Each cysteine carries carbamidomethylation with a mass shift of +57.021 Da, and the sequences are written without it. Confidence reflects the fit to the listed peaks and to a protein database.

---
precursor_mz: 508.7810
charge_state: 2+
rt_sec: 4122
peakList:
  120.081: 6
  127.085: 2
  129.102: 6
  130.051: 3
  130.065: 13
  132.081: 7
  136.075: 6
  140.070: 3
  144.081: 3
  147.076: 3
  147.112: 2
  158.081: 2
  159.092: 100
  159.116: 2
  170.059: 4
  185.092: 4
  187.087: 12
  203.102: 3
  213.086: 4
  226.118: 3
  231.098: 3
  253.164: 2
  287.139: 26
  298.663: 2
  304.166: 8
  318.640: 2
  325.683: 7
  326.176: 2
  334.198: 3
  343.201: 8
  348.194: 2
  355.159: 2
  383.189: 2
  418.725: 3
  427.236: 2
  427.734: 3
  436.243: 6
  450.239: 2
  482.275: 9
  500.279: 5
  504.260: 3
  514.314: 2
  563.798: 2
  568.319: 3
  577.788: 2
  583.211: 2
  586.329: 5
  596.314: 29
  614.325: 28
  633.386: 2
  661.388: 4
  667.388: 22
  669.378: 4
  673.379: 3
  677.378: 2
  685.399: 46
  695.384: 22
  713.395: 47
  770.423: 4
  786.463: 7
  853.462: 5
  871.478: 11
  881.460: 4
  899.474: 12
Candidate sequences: {"ETLRNVWV": 0.99}
Elemental formula: C46H73N13O13
Bonds covered: 6 of 7
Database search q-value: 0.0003
From protein: Coagulation factor XIII A chain (F13A1, P00488)
Organism: Homo sapiens
Measured neutral mass: 1015.547 Da
Cleavage: one end was not made by the enzyme
Order taken from the database: E1-T2
Marked peaks:
mz,ion
159.092,immonium W
203.102,a2
213.086,b2-18
231.098,b2
298.663,b5-18^2
304.166,y2
348.194,b6-18^2
450.239,b7^2
482.275,b4-18
500.279,b4
586.329,a5
596.314,b5-18
614.325,b5
673.379,y5
685.399,a6
695.384,b6-18
713.395,b6
786.463,y6
871.478,a7
881.460,b7-18
899.474,b7

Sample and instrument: organism=Homo sapiens. Sample details: material: L-PRF conditioned medium; extract: conditioned medium, 3 kDa ultrafiltration. Cleavage enzyme: trypsin. Acquisition: HCD on LTQ Orbitrap Elite.